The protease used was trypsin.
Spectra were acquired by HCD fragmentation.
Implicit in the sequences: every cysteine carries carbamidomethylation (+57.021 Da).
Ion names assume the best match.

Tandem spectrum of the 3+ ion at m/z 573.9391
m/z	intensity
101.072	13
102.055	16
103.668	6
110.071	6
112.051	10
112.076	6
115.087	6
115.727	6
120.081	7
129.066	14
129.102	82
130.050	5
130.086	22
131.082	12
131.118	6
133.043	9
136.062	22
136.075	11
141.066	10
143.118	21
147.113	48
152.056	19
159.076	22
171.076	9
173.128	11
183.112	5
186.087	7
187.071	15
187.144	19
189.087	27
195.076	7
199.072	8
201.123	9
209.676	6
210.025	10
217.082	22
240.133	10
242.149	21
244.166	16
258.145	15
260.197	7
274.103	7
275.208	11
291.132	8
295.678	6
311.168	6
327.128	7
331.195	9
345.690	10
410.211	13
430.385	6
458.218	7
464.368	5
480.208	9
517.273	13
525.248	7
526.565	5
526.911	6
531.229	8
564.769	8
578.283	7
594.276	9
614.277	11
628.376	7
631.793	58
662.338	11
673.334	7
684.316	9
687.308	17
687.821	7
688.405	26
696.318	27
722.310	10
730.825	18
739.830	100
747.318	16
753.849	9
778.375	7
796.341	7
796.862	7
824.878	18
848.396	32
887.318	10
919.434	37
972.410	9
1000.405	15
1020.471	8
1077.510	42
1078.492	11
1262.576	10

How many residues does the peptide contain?
17 amino acid residues.

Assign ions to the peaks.
y1	147.113
y2	275.208
y5	662.338
y7	848.396
y8	919.434
y9	1020.471
y10	1077.510
y12	1262.576
y12²⁺	631.793
y13²⁺	696.318
y14²⁺	739.830
y16²⁺	824.878
b2	129.066
b3	242.149
b5	458.218
y1-H2O	129.102
y1-NH3	130.086
y4-H2O²⁺	258.145
y11-H2O²⁺	594.276
y13-H2O²⁺	687.308
y14-H2O²⁺	730.825
b4-H2O	311.168
a2	101.072
internal GT-CO	131.082
internal GT-H2O	141.066
internal GT	159.076
internal IS-CO	173.128
internal IS-H2O	183.112
internal GQ	186.087
internal EG	187.071
internal SE-CO	189.087
internal SE-H2O	199.072
internal IS	201.123
internal SE	217.082
internal SEG	274.103
Imm-E	102.055

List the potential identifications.
#1 AGISEGQGTAGEEEEKK (secure, 99%)

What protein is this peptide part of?
Density-regulated protein (DENR, O43583), residues 78 to 94.

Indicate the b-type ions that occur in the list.
b2, b3 and b5.